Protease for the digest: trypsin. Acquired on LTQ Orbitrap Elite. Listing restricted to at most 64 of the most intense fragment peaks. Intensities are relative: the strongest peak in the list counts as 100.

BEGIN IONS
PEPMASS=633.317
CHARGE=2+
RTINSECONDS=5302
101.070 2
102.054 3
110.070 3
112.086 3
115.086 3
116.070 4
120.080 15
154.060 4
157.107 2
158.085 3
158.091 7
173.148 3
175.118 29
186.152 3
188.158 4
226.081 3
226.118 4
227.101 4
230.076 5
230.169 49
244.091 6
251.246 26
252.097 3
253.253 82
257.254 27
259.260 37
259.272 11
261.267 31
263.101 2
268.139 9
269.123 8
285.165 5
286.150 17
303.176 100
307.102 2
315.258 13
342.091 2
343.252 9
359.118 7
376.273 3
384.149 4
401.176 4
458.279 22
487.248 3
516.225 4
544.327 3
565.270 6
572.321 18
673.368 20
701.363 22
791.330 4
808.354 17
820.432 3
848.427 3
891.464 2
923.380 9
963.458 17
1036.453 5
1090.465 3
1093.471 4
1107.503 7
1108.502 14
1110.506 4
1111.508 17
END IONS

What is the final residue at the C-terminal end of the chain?
That is arginine (R).

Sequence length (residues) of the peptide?
8 residues long.

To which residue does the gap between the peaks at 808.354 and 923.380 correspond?
The distance between the peaks is 115.026, which fits the residue mass of aspartate (D), 115.027.

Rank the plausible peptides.
(tmt)-IDNEFDQR
Estimated confidence: very strong, 99%

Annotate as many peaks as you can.
101.070 → Q immonium
102.054 → E immonium
112.086 → R-NH3 immonium
120.080 → F immonium
157.107 → y_1-H2O
158.091 → y_1-NH3
175.118 → y_1
226.081 → internal-NE-H2O
230.076 → internal-DN
230.169 → cleaved tag
244.091 → internal-NE
263.101 → internal-FD
285.165 → y_2-H2O
286.150 → y_2-NH3
303.176 → y_2
315.258 → a_1
343.252 → b_1
359.118 → internal-DNE
401.176 → y_3-NH3
458.279 → b_2
544.327 → a_3
565.270 → y_4
572.321 → b_3
673.368 → a_4
701.363 → b_4
791.330 → y_6-NH3
808.354 → y_6
820.432 → a_5
848.427 → b_5
923.380 → y_7
963.458 → b_6

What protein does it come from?
Dynein heavy chain 1, cytosolic (MGAL_10B028898, A0A8B6BRE7), residues 2355 to 2362.

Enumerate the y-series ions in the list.
y1, y2, y4, y6 and y7.

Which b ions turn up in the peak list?
b1, b2, b3, b4, b5 and b6.